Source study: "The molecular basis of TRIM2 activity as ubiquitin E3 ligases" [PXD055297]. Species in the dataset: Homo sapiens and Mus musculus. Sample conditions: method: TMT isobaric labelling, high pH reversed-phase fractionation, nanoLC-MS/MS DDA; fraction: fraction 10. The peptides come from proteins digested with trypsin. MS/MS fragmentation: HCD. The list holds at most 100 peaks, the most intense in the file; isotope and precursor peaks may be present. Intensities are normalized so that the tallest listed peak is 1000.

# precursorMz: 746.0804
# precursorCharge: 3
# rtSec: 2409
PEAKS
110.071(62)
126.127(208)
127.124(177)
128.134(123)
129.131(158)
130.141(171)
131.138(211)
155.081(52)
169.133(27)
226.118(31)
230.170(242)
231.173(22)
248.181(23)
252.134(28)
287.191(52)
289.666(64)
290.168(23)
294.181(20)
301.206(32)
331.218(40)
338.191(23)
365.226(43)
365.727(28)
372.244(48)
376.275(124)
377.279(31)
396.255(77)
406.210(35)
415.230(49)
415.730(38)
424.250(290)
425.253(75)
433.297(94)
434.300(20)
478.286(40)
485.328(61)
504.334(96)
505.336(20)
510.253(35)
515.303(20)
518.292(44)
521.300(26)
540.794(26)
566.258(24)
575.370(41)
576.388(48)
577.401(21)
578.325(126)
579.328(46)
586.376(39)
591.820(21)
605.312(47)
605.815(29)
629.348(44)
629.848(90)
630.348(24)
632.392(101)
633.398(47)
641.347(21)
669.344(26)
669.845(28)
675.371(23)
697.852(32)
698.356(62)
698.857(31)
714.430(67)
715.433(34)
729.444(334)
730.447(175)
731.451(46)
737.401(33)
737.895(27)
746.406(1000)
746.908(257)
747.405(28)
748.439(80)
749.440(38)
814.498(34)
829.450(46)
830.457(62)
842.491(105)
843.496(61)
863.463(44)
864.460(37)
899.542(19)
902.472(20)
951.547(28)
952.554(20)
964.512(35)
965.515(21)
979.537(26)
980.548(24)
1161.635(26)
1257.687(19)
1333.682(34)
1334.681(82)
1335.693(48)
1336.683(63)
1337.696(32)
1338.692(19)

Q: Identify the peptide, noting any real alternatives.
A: (tmt)-GHPGPPGPPGEQGLPGAAGK(tmt)
Probability correct: 0.99

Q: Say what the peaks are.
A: 110.071 immonium H, 126.127 reporter, 127.124 reporter, 128.134 reporter, 129.131 reporter, 130.141 reporter, 131.138 reporter, 155.081 int PG, 226.118 int PGA, 230.170 whole tag, 231.173 whole tag isotope, 252.134 int PGP, 287.191 b1, 289.666 b4++, 290.168 b4++ isotope, 338.191 b5++, 365.226 y6++, 365.727 y6++ isotope, 376.275 y1, 377.279 y1 isotope, 396.255 a2, 406.210 int PGPPG, 415.230 b7++, 415.730 b7++ isotope, 424.250 b2, 425.253 b2 isotope, 433.297 y2, 434.300 y2 isotope, 504.334 y3, 505.336 y3 isotope, 521.300 b3, 540.794 b10++, 566.258 int PPGEQG, 575.370 y4, 578.325 b4, 579.328 b4 isotope, 605.312 b11++, 605.815 b11++ isotope, 632.392 y5, 633.398 y5 isotope, 669.344 b12++, 669.845 b12++ isotope, 675.371 b5, 697.852 b13++, 729.444 y6, 730.447 y6 isotope, 731.451 y6 2nd isotope, 829.450 b7, 899.542 y8, 902.472 b18++